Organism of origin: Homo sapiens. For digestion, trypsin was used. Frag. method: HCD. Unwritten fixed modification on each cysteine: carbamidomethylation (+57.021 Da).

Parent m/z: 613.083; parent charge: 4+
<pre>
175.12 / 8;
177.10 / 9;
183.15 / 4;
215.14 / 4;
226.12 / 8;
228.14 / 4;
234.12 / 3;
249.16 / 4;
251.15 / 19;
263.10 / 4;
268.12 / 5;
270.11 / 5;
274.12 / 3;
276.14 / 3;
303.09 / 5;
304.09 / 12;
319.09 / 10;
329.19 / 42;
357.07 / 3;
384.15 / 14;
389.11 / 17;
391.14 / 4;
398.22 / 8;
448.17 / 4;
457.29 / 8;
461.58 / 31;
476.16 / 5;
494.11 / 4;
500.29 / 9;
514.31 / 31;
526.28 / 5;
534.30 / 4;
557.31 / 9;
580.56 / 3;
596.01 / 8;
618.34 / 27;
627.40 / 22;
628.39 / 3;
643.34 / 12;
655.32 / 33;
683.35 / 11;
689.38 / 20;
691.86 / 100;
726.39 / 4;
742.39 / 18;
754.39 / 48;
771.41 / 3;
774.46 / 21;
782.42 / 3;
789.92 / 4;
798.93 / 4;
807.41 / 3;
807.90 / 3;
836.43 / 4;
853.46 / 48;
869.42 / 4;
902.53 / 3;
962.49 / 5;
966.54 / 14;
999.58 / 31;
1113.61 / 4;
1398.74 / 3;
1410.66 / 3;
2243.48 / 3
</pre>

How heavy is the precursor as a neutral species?
By the relation M = (m/z − 1.00728) × 4, M is 2448.303 Da.

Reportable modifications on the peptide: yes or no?
Modifications to report: none.

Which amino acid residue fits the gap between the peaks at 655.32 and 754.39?
It works out to 99.07, which fits valine (V) (residue mass 99.07).

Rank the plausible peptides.
LHFQEVVLTPGDNPQFLGKPGR
Estimated confidence: near certain

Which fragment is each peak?
691.86 y13++
853.46 b7
754.39 b6
329.19 y3
655.32 b5
514.31 y5
999.58 y9
461.58 y13+++
627.40 y6
774.46 y7
251.15 b2
742.39 y14++
966.54 b8
384.15 int PGDN
643.34 y12++
683.35 y13-NH3++
500.29 y9++
557.31 y10++
175.12 y1
398.22 b3
226.12 int PQ
457.29 y4
270.11 int PGD
526.28 b4
1113.61 y10
789.92 y15-H2O++
836.43 b7-NH3
215.14 int LT
798.93 y15++
534.30 b9++
276.14 int FQ
902.53 y8

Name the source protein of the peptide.
TATA box-binding protein-associated factor RNA polymerase I subunit C (TAF1C, Q15572), residues 240 to 261.

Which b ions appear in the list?
b2, b3, b4, b5, b6, b7, b8 and b9.

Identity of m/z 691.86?
At m/z 691.86: y13++, corresponding to the last 13 residues (PGDNPQFLGKPGR), charge 2+.

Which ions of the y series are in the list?
y1, y3, y4, y5, y6, y7, y8, y9, y10, y12, y13, y14 and y15.